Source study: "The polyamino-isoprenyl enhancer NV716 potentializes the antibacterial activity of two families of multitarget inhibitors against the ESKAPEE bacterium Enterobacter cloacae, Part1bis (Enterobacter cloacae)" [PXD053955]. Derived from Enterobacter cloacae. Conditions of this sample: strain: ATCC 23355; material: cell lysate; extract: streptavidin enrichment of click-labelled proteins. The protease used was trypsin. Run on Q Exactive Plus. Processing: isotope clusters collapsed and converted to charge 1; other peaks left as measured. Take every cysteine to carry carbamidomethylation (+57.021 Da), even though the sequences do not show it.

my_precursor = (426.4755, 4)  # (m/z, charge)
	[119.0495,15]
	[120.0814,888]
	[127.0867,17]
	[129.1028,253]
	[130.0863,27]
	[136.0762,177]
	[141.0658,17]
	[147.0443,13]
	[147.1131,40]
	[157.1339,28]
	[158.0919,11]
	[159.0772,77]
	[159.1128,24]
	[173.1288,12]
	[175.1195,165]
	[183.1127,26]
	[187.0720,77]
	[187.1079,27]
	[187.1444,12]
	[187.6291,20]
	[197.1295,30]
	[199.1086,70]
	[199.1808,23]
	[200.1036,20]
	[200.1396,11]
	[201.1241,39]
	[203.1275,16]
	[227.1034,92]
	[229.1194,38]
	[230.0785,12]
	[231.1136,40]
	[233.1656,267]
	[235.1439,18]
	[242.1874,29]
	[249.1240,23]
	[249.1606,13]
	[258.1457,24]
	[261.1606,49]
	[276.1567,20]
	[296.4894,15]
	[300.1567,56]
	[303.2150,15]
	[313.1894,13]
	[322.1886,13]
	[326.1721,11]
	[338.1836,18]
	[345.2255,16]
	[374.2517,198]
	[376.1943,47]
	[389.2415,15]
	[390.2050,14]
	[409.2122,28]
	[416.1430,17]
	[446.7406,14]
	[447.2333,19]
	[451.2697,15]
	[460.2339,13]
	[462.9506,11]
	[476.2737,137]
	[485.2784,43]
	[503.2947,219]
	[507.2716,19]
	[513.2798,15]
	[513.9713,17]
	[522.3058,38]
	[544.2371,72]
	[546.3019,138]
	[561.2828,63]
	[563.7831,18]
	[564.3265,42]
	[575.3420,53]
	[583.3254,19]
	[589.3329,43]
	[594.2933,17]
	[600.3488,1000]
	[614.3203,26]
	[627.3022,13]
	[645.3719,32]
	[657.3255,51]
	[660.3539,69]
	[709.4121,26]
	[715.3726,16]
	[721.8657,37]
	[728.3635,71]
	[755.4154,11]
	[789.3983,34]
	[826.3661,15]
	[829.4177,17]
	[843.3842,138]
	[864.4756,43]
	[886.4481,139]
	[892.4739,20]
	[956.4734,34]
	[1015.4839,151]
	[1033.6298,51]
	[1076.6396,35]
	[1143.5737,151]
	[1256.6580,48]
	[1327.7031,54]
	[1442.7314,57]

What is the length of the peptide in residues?
15 amino acid residues.

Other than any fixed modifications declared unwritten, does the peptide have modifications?
No, none to report.

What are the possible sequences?
FLDALKGENDPEAKR
ID confidence: 99%
Could also be: n/a

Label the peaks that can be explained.
y1+ at 175.12, y2+ at 303.22, y3+ at 374.25, y3++ at 187.63, y4+ at 503.29, y5+ at 600.35, y6+ at 715.37, y7+ at 829.42, y9+ at 1015.48, y10+ at 1143.57, y11+ at 1256.66, y12+ at 1327.70, y13+ at 1442.73, y13++ at 721.87, b2+ at 261.16, y1-NH3+ at 158.09, y4-H2O+ at 485.28, y5-NH3+ at 583.33, y10-NH3++ at 563.78, a2+ at 233.17, internal DA-CO at 159.08, internal DA at 187.07, internal PE-CO at 199.11, internal AK at 200.14, internal LD-CO at 201.12, internal PE at 227.10, internal LD at 229.12, internal ND at 230.08, internal LK at 242.19, internal LDA at 300.16, internal GEND at 416.14, imm(F) at 120.08